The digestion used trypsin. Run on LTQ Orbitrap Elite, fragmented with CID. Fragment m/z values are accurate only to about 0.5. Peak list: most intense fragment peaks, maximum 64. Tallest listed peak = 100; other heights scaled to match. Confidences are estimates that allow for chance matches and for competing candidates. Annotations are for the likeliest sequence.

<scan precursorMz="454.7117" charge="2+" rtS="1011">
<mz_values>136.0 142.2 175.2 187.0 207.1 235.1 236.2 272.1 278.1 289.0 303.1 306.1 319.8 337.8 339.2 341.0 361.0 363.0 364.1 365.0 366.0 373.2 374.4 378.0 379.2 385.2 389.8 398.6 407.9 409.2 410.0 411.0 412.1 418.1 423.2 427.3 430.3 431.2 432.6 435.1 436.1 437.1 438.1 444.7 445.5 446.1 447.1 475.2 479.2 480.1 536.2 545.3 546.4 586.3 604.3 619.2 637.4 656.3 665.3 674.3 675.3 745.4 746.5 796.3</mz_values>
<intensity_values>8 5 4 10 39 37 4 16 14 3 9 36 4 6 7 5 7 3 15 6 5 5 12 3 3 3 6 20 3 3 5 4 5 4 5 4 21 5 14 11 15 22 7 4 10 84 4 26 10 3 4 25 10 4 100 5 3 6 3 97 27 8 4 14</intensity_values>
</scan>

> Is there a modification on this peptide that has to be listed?
No, none to report.

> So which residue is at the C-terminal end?
R = arginine.

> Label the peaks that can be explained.
y1 175.2
y2 272.1
y3 373.2
y4 430.3
y5 545.3
y6 674.3
y7 745.4
b2 235.1
b3 364.1
b4 479.2
b5 536.2
b6 637.4
y6-H2O 656.3
b6-H2O 619.2
a2 207.1
prec-H2O^2+ 446.1
b3 isotope 365.0
y4 isotope 431.2
b4 isotope 480.1
y5 isotope 546.4
y6 isotope 675.3
y7 isotope 746.5

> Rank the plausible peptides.
YAEDGTPR
Confidence: almost certain

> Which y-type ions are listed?
y1, y2, y3, y4, y5, y6 and y7.